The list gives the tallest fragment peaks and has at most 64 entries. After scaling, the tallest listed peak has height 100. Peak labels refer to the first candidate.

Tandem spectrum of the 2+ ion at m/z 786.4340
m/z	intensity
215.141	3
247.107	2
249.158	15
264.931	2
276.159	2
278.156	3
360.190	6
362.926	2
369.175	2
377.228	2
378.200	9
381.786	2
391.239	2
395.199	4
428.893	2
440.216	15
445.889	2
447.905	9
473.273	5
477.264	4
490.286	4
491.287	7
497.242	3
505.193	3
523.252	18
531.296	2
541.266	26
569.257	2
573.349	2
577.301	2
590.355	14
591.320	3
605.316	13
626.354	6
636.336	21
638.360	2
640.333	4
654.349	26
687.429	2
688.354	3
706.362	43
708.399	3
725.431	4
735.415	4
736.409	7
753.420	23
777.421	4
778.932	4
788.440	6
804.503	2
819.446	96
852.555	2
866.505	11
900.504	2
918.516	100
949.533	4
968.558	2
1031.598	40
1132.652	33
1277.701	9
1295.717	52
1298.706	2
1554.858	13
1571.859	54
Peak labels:
215.14: TL internal
249.16: a2
276.16: y2
360.19: LYT-H2O internal
378.20: LYT internal
440.22: b3
490.29: y3
491.29: LYTL internal
523.25: b4-H2O
541.27: b4
605.32: y4
626.35: a5
636.34: b5-H2O
654.35: b5
688.35: y5-H2O
706.36: y5
735.42: b6-H2O
753.42: b6
777.42: p-H2O^2
819.45: y6
866.51: b7
900.50: y7-H2O
918.52: y7
949.53: b8-H2O
1031.60: y8
1132.65: y9
1277.70: y10-H2O
1295.72: y10
1571.86: p
Leading candidate: YLYTLVITDK[+86.0368]EK (good, 90%)
Calculated monoisotopic mass: 1570.8494 Da | Explained intensity: 84% | Cleavages seen: 9 of 11 | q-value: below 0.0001 | From protein: Large ribosomal subunit protein eL38 (Rpl38, Q9JJI8) | Protein positions: 41-52 | Protein's organism: Mus musculus

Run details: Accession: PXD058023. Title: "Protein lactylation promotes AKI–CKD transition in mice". Taxonomy: Mus musculus. Recorded for this sample: material: kidney. The proteins underwent trypsin digestion. Acquisition instrument: timsTOF Pro. Fragment m/z values are singly charged equivalents where a charge could be assigned, and as recorded otherwise.